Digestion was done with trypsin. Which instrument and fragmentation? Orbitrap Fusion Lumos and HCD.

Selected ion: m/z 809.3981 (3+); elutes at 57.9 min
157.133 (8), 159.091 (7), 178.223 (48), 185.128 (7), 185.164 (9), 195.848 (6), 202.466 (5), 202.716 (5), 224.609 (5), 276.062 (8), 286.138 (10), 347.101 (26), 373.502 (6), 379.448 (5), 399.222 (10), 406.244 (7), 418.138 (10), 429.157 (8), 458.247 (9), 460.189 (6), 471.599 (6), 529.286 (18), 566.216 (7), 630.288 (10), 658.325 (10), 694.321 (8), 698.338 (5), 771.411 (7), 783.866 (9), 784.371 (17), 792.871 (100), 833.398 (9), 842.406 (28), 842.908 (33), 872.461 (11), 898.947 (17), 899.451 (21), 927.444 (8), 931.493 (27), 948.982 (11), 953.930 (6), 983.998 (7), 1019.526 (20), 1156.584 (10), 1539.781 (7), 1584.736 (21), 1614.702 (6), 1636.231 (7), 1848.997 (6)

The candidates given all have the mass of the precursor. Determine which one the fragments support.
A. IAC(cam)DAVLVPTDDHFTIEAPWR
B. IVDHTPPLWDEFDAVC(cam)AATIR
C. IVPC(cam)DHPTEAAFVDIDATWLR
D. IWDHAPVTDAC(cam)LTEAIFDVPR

Best fit: A

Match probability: 99%
Annotation: 157.133 = a2, 159.091 = immonium W, 185.128 = b2, 276.062 = int C(cam)D, 286.138 = int DAV, 347.101 = int AC(cam)D, 399.222 = int DAVL, 418.138 = int AC(cam)DA, 429.157 = int PTDD, 458.247 = y3, 460.189 = b4, 529.286 = y4, 566.216 = int PTDDH, 630.288 = b6, 658.325 = y5, 771.411 = y6, 783.866 = y13-H2O++, 792.871 = y13++, 833.398 = y14-H2O++, 842.406 = y14++, 842.908 = y14++ isotope, 872.461 = y7, 898.947 = y15++, 899.451 = y15++ isotope, 983.998 = y17++, 1019.526 = y8, 1156.584 = y9, 1584.736 = y13